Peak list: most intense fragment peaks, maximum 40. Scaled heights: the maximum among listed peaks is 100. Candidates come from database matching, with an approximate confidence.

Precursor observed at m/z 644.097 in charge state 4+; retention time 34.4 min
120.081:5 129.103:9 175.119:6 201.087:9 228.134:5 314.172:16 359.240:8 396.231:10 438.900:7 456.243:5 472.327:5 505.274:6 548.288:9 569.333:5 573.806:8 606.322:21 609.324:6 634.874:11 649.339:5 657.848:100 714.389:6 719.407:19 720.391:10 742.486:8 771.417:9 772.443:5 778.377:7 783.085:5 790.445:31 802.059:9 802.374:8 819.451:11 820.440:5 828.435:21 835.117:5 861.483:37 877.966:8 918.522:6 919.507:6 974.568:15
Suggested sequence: AGVVQHQVVNNLPLGRDIDEMLR (confidence 0.90)
Modifications: none
Formula: C110H185N35O34S
Monoisotopic mass: 2572.3544 Da
Share of listed intensity explained: 45%
Cleavages seen: 10 of 22
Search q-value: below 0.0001
Taxon: Nitratidesulfovibrio vulgaris
Neutral mass: 2572.359 Da
Assigned peaks:
| m/z | ion |
|---|---|
| 175.119 | y(1) |
| 228.134 | b(3) |
| 438.900 | y(11)+++ |
| 548.288 | y(4) |
| 573.806 | b(11)++ |
| 609.324 | y(10)++ |
| 649.339 | y(11)-NH3++ |
| 657.848 | y(11)++ |
| 714.389 | y(12)++ |
| 720.391 | b(7) |
| 771.417 | y(13)++ |
| 819.451 | b(8) |
| 828.435 | y(14)++ |
| 877.966 | y(15)++ |
| 918.522 | b(9) |
Further peaks fit a co-eluting peptide: EALLAALTTGATR, charge 2, m/z 644.37; its peaks: b(2) 201.087, b(3) 314.172, y(5) 505.274, b(6) 569.333, y(6) 606.322, y(7) 719.407, y(8) 790.445, y(9) 861.483, y(10) 974.568

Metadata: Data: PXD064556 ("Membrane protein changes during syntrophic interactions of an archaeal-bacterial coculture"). The study covers Nitratidesulfovibrio vulgaris str. Hildenborough and Methanococcus maripaludis S2. Sample details: material: whole cells; medium: CCMA medium, anaerobic, 37 °C; time: stationary phase. The enzyme used for digestion was trypsin. Spectra were acquired by HCD fragmentation; the instrument was Orbitrap Exploris 480.